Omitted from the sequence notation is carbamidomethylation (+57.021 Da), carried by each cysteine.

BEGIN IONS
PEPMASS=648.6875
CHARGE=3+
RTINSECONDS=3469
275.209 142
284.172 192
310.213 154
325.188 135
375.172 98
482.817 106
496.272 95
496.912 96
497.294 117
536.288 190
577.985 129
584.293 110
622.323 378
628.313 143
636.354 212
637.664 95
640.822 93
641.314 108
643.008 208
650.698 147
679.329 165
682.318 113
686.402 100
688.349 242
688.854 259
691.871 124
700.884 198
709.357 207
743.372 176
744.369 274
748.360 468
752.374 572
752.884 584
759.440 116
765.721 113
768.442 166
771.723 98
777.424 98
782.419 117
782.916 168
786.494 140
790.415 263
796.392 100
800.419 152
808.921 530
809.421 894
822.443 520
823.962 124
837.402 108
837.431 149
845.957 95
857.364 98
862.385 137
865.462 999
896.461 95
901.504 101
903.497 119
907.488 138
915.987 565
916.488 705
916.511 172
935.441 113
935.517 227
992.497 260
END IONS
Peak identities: 275.21 y2, 622.32 y5, 709.36 y6, 822.44 y7, 935.52 y8, 688.35 y12^2, 752.37 y13^2, 808.92 y14^2, 865.46 y15^2, 915.99 y16^2, 743.37 y13-18^2, 310.21 b3-18, 992.50 b9-17, 643.01 p-17^3, 375.17 int(MDK), 688.85 y12^2 13C, 809.42 y14^2 13C, 916.49 y16^2 13C
Leading candidate: ITLIQSTDHILSTMDKK
Conf.: secure
Modifications: none; Formula: C84H146N22O28S; Theoretical neutral mass: 1943.0398 Da; Precursor mass error: +0.5 ppm; Intensity explained: 51%; Bonds covered: 10 of 16; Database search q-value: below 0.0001; Stretches of unproven order: S6-H9, T13-D15

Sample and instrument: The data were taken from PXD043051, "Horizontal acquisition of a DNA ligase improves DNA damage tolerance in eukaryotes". Sample organism: Adineta vaga. The sample: material: whole animal soluble protein extract. Digested with trypsin. Data acquired on timsTOF Pro.